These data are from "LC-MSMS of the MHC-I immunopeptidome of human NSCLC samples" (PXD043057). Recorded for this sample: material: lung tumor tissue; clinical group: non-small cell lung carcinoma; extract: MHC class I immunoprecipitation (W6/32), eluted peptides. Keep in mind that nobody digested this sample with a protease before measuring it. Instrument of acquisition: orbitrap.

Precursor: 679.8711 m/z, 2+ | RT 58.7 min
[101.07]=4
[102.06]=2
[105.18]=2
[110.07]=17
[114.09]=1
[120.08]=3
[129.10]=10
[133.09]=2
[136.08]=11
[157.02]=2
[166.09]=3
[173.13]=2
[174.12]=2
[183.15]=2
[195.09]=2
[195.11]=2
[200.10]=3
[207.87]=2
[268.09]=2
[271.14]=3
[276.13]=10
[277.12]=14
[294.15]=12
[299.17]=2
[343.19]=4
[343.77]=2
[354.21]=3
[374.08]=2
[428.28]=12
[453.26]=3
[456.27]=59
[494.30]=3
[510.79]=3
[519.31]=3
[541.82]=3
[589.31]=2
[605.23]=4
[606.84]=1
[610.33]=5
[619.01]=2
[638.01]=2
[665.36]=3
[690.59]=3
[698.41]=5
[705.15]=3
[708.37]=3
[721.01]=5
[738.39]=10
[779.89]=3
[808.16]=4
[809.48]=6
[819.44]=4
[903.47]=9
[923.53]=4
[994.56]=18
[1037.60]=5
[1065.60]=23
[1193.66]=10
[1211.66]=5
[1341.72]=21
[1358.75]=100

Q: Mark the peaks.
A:
y1	166.09
y2	294.15
y8	903.47
b2	343.19
b3	456.27
b6	809.48
b7	923.53
b8	994.56
b9	1065.60
b10	1193.66
y2-H2O	276.13
y2-NH3	277.12
b7-H2O++	453.26
a3	428.28
a9	1037.60
internal AAQ	271.14
internal PQK	354.21
internal PQKNAA	610.33
Q immonium	101.07
F immonium	120.08

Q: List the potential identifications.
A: RWLPQKNAAQF
How sure: 0.99

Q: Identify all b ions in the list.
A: b2, b3, b6, b7, b8, b9 and b10.

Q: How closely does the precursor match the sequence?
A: Computed m/z 679.8700, giving +1.6 ppm error.

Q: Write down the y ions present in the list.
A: y1, y2 and y8.

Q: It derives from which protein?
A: Serine/threonine-protein phosphatase 2A 55 kDa regulatory subunit B alpha isoform (PPP2R2A, P63151), residues 100 to 110.